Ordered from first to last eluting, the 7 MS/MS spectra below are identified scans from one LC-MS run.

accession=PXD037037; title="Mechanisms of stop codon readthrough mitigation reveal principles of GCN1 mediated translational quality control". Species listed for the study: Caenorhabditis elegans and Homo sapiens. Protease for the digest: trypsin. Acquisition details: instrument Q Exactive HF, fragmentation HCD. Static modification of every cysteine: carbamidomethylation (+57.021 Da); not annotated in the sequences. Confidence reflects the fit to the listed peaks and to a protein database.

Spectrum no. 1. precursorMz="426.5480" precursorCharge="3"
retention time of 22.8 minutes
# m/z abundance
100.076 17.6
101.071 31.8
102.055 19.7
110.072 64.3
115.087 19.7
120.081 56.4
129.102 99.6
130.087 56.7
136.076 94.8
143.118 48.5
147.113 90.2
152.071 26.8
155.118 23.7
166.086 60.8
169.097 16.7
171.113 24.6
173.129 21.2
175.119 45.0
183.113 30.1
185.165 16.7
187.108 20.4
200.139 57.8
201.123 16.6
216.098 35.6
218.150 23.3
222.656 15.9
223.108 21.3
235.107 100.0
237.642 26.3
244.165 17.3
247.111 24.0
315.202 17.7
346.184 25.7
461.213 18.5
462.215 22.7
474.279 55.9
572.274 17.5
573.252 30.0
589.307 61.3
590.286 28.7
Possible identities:
1. VM[Oxidation]NTNIDGNRK [high]
Calculated monoisotopic mass: 1276.6194 Da
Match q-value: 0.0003
Peak annotations: y1-H2O = 129.102; y1-NH3 = 130.087; y1 = 147.113; b2-CH4SO = 183.113; y4++ = 237.642; b2 = 247.111; y4 = 474.279; y5-NH3 = 572.274; y5 = 589.307

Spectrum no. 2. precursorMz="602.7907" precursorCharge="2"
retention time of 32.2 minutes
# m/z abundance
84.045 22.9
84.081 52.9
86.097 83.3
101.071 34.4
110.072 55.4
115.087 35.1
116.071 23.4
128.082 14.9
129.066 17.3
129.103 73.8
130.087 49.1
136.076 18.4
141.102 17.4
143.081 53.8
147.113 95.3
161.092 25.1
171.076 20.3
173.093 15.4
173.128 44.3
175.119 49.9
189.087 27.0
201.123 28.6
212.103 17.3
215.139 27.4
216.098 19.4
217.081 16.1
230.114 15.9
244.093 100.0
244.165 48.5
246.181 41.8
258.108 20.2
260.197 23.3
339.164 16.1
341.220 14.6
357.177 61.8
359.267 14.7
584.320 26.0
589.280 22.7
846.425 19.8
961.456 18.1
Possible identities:
1. AATDGSITDEPK [very high]
Calculated monoisotopic mass: 1203.5619 Da
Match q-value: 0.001
Peak annotations: immonium E-H2O = 84.045; immonium K-NH3 = 84.081; immonium L/I = 86.097; a2 = 115.087; y1-H2O = 129.103; y1-NH3 = 130.087; b2 = 143.081; y1 = 147.113; y2 = 244.165; y5 = 589.280; y8 = 846.425; y9 = 961.456

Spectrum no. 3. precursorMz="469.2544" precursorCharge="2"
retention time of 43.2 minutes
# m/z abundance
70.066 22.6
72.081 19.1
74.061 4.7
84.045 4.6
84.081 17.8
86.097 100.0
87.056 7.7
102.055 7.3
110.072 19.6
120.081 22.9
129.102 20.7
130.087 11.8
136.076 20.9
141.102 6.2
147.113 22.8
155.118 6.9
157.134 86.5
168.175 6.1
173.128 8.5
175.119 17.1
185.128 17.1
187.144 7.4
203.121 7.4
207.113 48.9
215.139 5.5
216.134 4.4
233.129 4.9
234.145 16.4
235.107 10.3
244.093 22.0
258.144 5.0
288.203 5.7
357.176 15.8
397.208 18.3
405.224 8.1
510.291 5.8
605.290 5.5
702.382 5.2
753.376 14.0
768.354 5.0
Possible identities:
1. AINEIYSK [very high]
Calculated monoisotopic mass: 936.4916 Da
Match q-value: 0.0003
Peak annotations: immonium E-H2O = 84.045; immonium K-NH3 = 84.081; immonium L/I = 86.097; immonium N = 87.056; immonium E = 102.055; y1-H2O = 129.102; y1-NH3 = 130.087; immonium Y = 136.076; y1 = 147.113; a2 = 157.134; b2 = 185.128; y2-H2O = 216.134; y2 = 234.145; int(NE) = 244.093; int(INE) = 357.176; y3 = 397.208; y4 = 510.291; y6 = 753.376

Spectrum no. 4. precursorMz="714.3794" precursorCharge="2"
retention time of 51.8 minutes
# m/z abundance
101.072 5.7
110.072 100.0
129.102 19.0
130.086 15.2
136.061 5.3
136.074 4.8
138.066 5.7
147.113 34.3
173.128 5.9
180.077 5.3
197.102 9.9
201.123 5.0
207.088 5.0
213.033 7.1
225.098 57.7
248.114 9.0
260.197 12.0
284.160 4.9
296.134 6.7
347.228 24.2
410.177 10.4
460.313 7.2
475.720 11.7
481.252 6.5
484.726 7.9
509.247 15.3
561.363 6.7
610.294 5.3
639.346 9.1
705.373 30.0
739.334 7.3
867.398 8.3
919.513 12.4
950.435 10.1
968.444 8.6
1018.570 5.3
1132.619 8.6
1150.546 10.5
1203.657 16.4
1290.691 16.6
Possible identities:
1. HSANVTEQTISIK [very high]
Calculated monoisotopic mass: 1426.7416 Da
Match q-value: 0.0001
Peak annotations: immonium Q = 101.072; immonium H = 110.072; y1-H2O = 129.102; y1-NH3 = 130.086; y1 = 147.113; int(VT-CO) = 173.128; a2 = 197.102; int(VT) = 201.123; b2-H2O = 207.088; b2 = 225.098; y2 = 260.197; b3 = 296.134; y3 = 347.228; b4 = 410.177; y4 = 460.313; b9-H2O++ = 475.720; a5 = 481.252; b9++ = 484.726; b5 = 509.247; y5 = 561.363; b6 = 610.294; prec-H2O++ = 705.373; b7 = 739.334; b8 = 867.398; y8 = 919.513; b9-H2O = 950.435; b9 = 968.444; y9 = 1018.570; y10 = 1132.619; b11-H2O = 1150.546; y11 = 1203.657; y12 = 1290.691

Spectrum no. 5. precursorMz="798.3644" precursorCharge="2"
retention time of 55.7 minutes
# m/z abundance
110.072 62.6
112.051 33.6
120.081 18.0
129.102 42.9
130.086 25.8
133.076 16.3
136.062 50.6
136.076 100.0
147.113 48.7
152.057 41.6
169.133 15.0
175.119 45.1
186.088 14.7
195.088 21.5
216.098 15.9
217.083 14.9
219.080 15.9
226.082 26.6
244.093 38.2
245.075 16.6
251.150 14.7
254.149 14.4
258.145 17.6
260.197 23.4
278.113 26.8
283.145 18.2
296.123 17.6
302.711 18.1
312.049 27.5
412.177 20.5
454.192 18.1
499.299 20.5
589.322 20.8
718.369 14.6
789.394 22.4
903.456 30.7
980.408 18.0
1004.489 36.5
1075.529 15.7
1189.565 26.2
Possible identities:
1. ENYNATNAEAEELK [very high]
Calculated monoisotopic mass: 1594.7111 Da
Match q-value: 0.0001
Peak annotations: y1-H2O = 129.102; y1-NH3 = 130.086; immonium Y = 136.076; y1 = 147.113; int(NA) = 186.088; a2 = 216.098; b2-H2O = 226.082; b2 = 244.093; y2 = 260.197; int(NY) = 278.113; y5 = 589.322; y6 = 718.369; y7 = 789.394; y8 = 903.456; y9 = 1004.489; y10 = 1075.529; y11 = 1189.565

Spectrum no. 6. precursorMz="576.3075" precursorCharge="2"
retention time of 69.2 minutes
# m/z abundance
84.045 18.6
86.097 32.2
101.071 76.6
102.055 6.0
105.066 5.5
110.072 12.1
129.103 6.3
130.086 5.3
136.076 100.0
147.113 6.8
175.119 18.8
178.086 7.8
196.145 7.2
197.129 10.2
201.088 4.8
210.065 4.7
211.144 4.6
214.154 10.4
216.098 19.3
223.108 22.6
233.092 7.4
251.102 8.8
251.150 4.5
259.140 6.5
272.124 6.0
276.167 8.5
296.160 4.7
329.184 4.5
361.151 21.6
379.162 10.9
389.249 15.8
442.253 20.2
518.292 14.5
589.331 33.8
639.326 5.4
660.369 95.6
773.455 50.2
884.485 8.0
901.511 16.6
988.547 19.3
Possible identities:
1. YSQIAAEITR [very high]
Calculated monoisotopic mass: 1150.5982 Da
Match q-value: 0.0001
Peak annotations: immonium E-H2O = 84.045; immonium L/I = 86.097; immonium Q = 101.071; immonium E = 102.055; immonium Y = 136.076; y1 = 175.119; int(AE) = 201.088; int(SQ) = 216.098; a2 = 223.108; b2-H2O = 233.092; b2 = 251.102; y2-NH3 = 259.140; int(AAE) = 272.124; y2 = 276.167; int(SQI) = 329.184; b3-H2O = 361.151; b3 = 379.162; y3 = 389.249; y8-H2O++ = 442.253; y4 = 518.292; y5 = 589.331; y6 = 660.369; y7 = 773.455; y8-NH3 = 884.485; y8 = 901.511; y9 = 988.547

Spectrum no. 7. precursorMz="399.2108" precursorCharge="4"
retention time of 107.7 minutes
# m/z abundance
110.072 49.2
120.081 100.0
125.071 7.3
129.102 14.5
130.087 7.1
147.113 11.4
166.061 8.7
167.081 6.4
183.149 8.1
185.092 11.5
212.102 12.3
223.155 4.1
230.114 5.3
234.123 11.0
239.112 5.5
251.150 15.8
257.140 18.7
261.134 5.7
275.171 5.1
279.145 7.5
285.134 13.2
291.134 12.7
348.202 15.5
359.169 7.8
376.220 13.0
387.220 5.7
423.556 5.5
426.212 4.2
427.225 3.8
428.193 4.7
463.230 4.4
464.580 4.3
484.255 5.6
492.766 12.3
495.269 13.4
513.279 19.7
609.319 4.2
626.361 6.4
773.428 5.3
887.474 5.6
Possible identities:
1. DPIHFPNFIHTQK [very high]
Calculated monoisotopic mass: 1592.8100 Da
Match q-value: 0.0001
Peak annotations: immonium H = 110.072; immonium F = 120.081; y1-H2O = 129.102; y1-NH3 = 130.087; y1 = 147.113; a2 = 185.092; int(PN) = 212.102; int(IH-CO) = 223.155; int(TQ) = 230.114; int(HT) = 239.112; int(IH) = 251.150; y4++ = 257.140; y2 = 275.171; int(HF) = 285.134; int(PIH) = 348.202; int(FPN) = 359.169; y3 = 376.220; y6++ = 387.220; y10+++ = 423.556; b4 = 463.230; y8-NH3++ = 484.255; y8++ = 492.766; y4-H2O = 495.269; y4 = 513.279; y5 = 626.361; y6 = 773.428; y7 = 887.474